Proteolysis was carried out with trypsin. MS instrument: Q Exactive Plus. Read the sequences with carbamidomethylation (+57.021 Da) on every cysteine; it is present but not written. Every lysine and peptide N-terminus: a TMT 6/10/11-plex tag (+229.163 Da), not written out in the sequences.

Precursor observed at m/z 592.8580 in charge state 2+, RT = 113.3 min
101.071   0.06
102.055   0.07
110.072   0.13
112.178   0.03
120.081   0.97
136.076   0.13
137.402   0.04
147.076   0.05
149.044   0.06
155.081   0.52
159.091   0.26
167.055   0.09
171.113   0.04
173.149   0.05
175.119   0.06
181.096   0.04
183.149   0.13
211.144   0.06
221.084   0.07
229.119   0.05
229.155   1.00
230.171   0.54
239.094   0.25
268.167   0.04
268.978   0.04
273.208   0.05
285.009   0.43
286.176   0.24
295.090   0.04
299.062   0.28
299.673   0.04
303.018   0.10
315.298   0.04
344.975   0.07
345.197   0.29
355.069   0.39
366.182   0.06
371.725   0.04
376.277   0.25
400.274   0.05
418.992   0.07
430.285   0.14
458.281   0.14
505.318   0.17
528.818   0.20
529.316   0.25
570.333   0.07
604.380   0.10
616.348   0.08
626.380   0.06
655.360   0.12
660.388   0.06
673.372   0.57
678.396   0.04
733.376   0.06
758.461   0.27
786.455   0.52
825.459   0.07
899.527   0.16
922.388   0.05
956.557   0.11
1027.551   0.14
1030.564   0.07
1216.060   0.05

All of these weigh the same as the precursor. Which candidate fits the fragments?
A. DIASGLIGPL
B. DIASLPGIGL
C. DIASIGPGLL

A, namely DIASGLIGPL. The b and y ions that match come to 9 for A, 4 for B and 5 for C.

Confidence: confident, 99%
Identified fragments: 211.144 = y2-H2O; 229.155 = y2; 230.171 = tag ion; 268.167 = y3-H2O; 286.176 = y3; 345.197 = b1; 430.285 = a2; 458.281 = b2; 529.316 = b3; 616.348 = b4; 655.360 = b5-H2O; 673.372 = b5; 758.461 = a6; 786.455 = b6; 956.557 = b8